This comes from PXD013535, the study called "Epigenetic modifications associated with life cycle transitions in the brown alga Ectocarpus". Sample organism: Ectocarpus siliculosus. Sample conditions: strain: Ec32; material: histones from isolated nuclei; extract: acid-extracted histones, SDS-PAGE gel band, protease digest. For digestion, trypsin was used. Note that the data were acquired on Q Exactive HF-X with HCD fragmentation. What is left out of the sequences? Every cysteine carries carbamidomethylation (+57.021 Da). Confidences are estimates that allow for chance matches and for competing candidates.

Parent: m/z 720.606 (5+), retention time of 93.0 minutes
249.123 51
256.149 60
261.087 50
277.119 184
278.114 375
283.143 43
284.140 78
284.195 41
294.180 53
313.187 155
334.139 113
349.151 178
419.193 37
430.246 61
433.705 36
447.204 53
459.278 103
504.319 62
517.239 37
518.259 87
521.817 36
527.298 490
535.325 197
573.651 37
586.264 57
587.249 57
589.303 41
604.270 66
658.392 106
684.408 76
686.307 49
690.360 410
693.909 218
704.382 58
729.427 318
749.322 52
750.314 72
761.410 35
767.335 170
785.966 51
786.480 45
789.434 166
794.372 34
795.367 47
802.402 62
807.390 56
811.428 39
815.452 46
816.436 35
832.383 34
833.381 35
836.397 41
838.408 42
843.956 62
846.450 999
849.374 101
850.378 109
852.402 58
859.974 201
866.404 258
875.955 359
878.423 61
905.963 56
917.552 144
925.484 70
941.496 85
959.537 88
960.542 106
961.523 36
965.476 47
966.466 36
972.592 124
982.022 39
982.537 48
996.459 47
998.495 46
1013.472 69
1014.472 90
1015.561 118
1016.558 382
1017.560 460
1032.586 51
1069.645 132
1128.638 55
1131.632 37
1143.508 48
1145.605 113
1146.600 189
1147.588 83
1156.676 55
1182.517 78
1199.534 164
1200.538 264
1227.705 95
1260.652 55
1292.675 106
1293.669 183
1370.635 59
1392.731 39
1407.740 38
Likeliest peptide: THALLKPIQIEAAAIFYPTLFEVDPSTKPLFK (90%)
Elemental formula: C173H268N38O45; Calculated monoisotopic mass: 3597.9851 Da; Intensity explained: 15%; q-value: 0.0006; Stretches of unproven order: T1-A12, P18-L20, F21-E22, P25-K28, P29-L30, F31-K32
Fragment ions: 294.180 [y2], 504.319 [y4], 917.552 [y8], 459.278 [y8(2+)], 1032.586 [y9], 1131.632 [y10], 1407.740 [y12], 704.382 [y12(2+)], 859.974 [y15(2+)], 573.651 [y15(3+)], 941.496 [y16(2+)], 658.392 [b12(2+)], 693.909 [b13(2+)], 729.427 [b14(2+)], 785.966 [b15(2+)], 1227.705 [b11-NH3]
Likely co-fragmented peptide: YNAPASYVFEGIGVYPWPK, 3+, precursor 720.03. Ions: 278.114 [b2], 349.151 [b3], 430.246 [y3], 517.239 [b5], 527.298 [y4], 604.270 [b6], 690.360 [y5], 767.335 [b7], 789.434 [y6], 846.450 [y7], 866.404 [b8], 959.537 [y8], 1013.472 [b9], 1016.558 [y9], 1145.605 [y10], 1199.534 [b11], 1292.675 [y11]